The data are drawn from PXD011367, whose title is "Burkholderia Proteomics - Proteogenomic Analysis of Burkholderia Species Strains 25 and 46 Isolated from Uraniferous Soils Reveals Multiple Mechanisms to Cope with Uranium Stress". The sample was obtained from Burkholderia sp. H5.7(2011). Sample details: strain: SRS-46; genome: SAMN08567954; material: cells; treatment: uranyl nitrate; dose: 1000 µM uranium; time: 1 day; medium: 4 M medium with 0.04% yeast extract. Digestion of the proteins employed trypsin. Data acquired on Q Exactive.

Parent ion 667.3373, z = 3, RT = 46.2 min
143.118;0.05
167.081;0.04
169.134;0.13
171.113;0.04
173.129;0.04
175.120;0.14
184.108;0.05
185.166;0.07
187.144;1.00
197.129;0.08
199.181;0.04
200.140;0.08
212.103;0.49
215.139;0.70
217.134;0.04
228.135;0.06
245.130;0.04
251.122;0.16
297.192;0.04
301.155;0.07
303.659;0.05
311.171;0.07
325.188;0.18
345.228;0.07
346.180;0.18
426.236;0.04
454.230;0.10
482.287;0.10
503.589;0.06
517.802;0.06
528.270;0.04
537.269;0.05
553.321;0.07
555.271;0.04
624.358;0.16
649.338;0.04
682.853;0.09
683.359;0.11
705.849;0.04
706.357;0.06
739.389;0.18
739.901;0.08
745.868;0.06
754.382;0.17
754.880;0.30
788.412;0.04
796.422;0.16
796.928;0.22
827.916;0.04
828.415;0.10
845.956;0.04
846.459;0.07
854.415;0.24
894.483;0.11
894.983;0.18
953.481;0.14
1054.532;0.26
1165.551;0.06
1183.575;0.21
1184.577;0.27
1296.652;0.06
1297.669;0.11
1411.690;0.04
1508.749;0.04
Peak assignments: 175.120 (y1 +R), 345.228 (y3 +AV), 482.287 (y4 +H), 553.321 (y5 +A), 624.358 (y6 +A), 739.389 (y7 +D), 854.415 (y8 +D), 953.481 (y9 +V), 1054.532 (y10 +T), 1183.575 (y11 +E), 1296.652 (y12 +I), 705.849 (y13 2+ +N), 754.382 (y14 2+ +P), 827.916 (y15 2+ +F), 215.139 (b2 +TL), 346.180 (b3 +M), 1165.551 (y11-H2O), 745.868 (y14-NH3 2+), 197.129 (b2-H2O), 187.144 (a2), 143.118 (int AV-CO), 171.113 (int AV), 184.108 (int PN-CO), 200.140 (int NI-CO), 212.103 (int PN), 217.134 (int FP-CO), 228.135 (int NI), 245.130 (int FP), 325.188 (int PNI), 454.230 (int PNIE), 754.880 (y14 2+ isotope), 1184.577 (y11 isotope)
Rank 1: TLMFPNIETVDDAAHAVR
Chance of being right: 0.99
Modifications: none
Calculated mass: 1998.9833 Da
Precursor error: +3.4 ppm
Bond coverage: 15 of 17
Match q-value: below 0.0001
Residues whose order the peaks leave open: T1-L2, A16-V17